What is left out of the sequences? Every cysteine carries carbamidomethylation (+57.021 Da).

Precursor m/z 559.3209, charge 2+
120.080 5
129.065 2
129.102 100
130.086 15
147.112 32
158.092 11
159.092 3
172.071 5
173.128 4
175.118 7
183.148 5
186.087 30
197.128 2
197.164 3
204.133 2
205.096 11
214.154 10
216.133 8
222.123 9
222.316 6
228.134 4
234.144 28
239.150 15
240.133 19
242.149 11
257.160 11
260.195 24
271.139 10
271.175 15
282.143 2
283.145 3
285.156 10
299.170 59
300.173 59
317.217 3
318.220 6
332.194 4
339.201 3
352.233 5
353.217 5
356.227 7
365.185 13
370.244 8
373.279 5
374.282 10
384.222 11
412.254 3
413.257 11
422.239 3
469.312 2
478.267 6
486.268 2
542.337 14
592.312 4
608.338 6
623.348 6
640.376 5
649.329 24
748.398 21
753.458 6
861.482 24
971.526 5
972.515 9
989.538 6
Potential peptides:
#1 KQIVGNLMSK (almost certain, 99%)
PTMs: none | Chemical formula: C48H88N14O14S | Monoisotopic mass: 1116.6325 Da | Mass error: -4.7 ppm | Explained intensity: 53% | Backbone bonds with an ion: 9 of 9 | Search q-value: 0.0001 | Source protein: Fidgetin-like protein 1 (Fignl1, Q8BPY9) | Protein positions: 583-592 | Protein's organism: Mus musculus | Observed mass: 1116.627 Da | Order not fixed by the main ion series: none
Explained peaks: 147.112 (y1), 234.144 (y2), 365.185 (y3), 478.267 (y4), 592.312 (y5), 649.329 (y6), 748.398 (y7), 861.482 (y8), 989.538 (y9), 257.160 (b2), 370.244 (b3), 469.312 (b4), 640.376 (b6), 753.458 (b7), 971.526 (b9), 486.268 (b9²⁺), 129.102 (y1-H2O), 130.086 (y1-NH3), 216.133 (y2-H2O), 422.239 (y8-H2O²⁺), 972.515 (y9-NH3), 239.150 (b2-H2O), 240.133 (b2-NH3), 352.233 (b3-H2O), 353.217 (b3-NH3), 623.348 (b6-NH3), 271.139 (internal-VGN), 285.156 (internal-GNL), 384.222 (internal-IVGN)

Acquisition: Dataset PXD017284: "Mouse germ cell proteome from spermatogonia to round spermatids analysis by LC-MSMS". Species sampled: Mus musculus. The sample: material: male germ cells; fraction: fraction 5. The protease used was trypsin. Instrument and fragmentation method: Q Exactive HF, HCD.